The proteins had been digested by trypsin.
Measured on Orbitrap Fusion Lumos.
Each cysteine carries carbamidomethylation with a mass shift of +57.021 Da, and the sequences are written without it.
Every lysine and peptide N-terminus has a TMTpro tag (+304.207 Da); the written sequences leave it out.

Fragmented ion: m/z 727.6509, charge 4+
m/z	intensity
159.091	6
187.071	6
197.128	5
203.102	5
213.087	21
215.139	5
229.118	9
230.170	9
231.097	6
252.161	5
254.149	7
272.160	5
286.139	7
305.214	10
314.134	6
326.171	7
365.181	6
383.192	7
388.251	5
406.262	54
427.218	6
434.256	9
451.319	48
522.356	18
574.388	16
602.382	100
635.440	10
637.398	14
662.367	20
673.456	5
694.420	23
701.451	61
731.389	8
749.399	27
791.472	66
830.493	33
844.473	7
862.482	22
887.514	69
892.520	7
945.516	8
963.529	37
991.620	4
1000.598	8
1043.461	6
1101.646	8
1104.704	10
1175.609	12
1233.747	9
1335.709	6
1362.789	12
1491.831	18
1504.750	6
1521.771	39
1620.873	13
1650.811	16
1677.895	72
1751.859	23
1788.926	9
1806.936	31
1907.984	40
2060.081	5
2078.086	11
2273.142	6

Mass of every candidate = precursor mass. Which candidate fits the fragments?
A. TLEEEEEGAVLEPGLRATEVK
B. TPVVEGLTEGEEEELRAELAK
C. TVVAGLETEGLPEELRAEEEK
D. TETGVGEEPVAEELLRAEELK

B; TPVVEGLTEGEEEELRAELAK. The b and y ion matches total 3 for A, 21 for B, 2 for C and 2 for D.

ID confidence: secure
Ion assignments: 187.071 -> EG internal, 197.128 -> PV internal, 203.102 -> TE-CO internal, 213.087 -> TE-H2O internal, 215.139 -> LT internal, 229.118 -> VE internal, 231.097 -> TE internal, 254.149 -> GLT-H2O internal, 272.160 -> GLT internal, 286.139 -> VEG internal, 305.214 -> whole tag, 406.262 -> b1, 451.319 -> y1, 522.356 -> y2, 574.388 -> a3, 602.382 -> b3, 635.440 -> y3, 673.456 -> a4, 701.451 -> b4, 830.493 -> b5, 887.514 -> b6, 991.620 -> y6, 1000.598 -> b7, 1101.646 -> b8, 1104.704 -> y7, 1233.747 -> y8, 1362.789 -> y9, 1491.831 -> y10, 1620.873 -> y11, 1677.895 -> y12, 1788.926 -> y13-H2O, 1806.936 -> y13, 1907.984 -> y14, 2060.081 -> y16-H2O, 2078.086 -> y16, 2273.142 -> b18
Another precursor seems to contribute: ELDSITPDITPGWK, charge 3, m/z 727.41; its peaks: 637.398 -> y2, 662.367 -> b3, 694.420 -> y3, 749.399 -> b4, 791.472 -> y4, 862.482 -> b5, 892.520 -> y5, 963.529 -> b6, 1175.609 -> b8